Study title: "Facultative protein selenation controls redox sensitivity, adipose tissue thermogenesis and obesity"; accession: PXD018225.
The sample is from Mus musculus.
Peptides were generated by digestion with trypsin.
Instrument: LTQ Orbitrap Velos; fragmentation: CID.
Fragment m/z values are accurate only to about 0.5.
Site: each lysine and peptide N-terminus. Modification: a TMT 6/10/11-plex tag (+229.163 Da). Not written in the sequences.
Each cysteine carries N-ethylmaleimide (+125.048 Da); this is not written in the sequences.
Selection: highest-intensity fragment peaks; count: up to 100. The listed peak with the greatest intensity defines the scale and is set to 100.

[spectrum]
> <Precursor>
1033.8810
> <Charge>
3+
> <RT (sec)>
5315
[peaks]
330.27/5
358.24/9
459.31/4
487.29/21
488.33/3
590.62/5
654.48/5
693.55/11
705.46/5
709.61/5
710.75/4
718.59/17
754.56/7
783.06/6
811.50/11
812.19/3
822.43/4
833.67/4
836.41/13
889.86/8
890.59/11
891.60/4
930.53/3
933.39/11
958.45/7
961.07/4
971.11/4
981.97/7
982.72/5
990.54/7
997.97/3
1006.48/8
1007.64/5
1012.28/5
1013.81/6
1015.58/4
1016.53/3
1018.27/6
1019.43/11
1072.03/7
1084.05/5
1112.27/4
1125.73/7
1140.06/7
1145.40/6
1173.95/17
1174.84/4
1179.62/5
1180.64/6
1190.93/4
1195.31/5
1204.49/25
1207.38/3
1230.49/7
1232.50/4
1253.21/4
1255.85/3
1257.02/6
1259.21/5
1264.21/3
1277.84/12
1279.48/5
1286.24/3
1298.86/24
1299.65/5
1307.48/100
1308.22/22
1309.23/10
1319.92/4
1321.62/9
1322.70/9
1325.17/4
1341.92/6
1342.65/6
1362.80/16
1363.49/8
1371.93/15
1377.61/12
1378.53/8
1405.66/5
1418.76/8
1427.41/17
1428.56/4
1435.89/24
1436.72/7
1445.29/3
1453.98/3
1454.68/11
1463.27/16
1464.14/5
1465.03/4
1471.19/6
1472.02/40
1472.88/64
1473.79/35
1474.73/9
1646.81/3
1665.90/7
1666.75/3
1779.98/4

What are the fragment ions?
693.55  y6
822.43  y7 +E
1179.62  y8 +K
1435.89  y10 +QQ
1665.90  y12 +TE
889.86  y13 2+ +L
1145.40  y17 2+
1173.95  y18 2+ +G
1230.49  y19 2+ +L
1307.48  y21 2+ +PG
1371.93  y22 2+ +E
358.24  b1 +Q
487.29  b2 +E
754.56  b5 +PGL
811.50  b6 +G
958.45  b7 +F
1321.62  b10 +SFE
961.07  b15 2+
1204.49  b17 2+ +KE
1277.84  b18 2+ +F
1341.92  b19 2+ +Q
1377.61  b20 2+ +A
1463.27  b22 2+ +TA
1362.80  y22-H2O 2+
459.31  a2
1019.43  y15-H2O 2+ or y15-NH3 2+
1454.68  b22-H2O 2+ or b22-NH3 2+
488.33  b2 M+1
1322.70  b10 M+1
1436.72  y10 M+1
1666.75  y12 M+1

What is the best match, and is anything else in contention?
{"QEPGLGFSFELTEQQKEFQATAR": "near certain, 99%"}